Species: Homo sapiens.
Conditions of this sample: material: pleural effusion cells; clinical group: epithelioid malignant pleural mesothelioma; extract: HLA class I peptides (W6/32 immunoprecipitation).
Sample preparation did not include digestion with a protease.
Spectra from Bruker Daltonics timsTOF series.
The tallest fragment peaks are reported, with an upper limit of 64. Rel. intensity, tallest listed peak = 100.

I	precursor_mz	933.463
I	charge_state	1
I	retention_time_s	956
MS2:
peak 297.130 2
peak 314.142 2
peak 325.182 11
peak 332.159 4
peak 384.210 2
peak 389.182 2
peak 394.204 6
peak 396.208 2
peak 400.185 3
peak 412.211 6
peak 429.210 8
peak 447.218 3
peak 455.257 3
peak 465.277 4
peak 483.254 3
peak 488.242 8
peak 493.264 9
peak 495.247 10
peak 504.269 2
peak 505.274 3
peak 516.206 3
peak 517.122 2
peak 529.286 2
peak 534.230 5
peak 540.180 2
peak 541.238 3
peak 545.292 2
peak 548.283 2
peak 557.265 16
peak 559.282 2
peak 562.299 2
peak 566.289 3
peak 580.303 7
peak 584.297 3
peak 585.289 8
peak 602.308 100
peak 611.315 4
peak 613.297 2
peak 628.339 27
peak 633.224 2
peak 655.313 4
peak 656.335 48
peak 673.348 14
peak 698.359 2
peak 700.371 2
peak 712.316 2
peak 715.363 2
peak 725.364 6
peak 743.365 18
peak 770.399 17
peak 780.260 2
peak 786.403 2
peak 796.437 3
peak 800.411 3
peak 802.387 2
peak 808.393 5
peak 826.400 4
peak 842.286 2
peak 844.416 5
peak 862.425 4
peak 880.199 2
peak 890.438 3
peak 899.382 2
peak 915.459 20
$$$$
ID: YPAPQVSTA
ID confidence: 99%
Chemical formula: C42H64N10O14
Explained intensity: 71%
Bonds covered: 8 of 8
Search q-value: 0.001
Neutral mass: 932.456 Da
Residues the ladder does not order: none
Fragment assignments:
y6+ 602.308
b6+ 656.335
a6+ 628.339
parent-H2O+ 915.459
b7+ 743.365
y8+ 770.399
b5+ 557.265
y7+ 673.348
internal PQV 325.182
y6-NH3+ 585.289
b4+ 429.210
internal PAPQVS 580.303
b7-H2O+ 725.364
internal PQVS 412.211
internal PAPQ 394.204
b8+ 844.416
b8-H2O+ 826.400
b3+ 332.159
y6-H2O+ 584.297
a7+ 715.363